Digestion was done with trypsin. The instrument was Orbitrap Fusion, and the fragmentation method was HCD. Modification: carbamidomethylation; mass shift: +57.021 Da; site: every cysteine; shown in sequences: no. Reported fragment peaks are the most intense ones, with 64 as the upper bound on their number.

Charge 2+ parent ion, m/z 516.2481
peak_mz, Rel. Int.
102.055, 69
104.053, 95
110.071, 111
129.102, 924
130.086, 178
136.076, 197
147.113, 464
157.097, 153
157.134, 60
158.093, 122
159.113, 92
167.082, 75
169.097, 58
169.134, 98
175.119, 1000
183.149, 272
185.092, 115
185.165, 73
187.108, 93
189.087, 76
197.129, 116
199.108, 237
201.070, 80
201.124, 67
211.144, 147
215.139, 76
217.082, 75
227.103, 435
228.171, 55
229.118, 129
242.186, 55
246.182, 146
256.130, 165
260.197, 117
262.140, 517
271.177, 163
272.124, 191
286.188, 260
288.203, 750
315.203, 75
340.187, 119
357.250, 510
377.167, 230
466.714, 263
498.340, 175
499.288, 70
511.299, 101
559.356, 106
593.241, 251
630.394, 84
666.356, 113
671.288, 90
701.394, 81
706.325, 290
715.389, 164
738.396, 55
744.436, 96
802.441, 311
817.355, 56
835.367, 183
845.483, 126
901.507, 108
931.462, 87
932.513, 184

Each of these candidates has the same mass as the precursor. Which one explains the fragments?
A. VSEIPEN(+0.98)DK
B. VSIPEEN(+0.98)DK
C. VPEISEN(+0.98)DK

C, sequence VPEISEN(+0.98)DK.

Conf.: very strong
What each peak is: 102.06 [E immonium], 129.10 [y1-H2O], 130.09 [y1-NH3], 147.11 [y1], 169.13 [a2], 197.13 [b2], 262.14 [y2], 340.19 [int(PEI)], 377.17 [y3], 466.71 [y8++], 593.24 [y5], 671.29 [int(PEISEN(+0.98))], 706.33 [y6], 817.36 [y7-H2O], 835.37 [y7]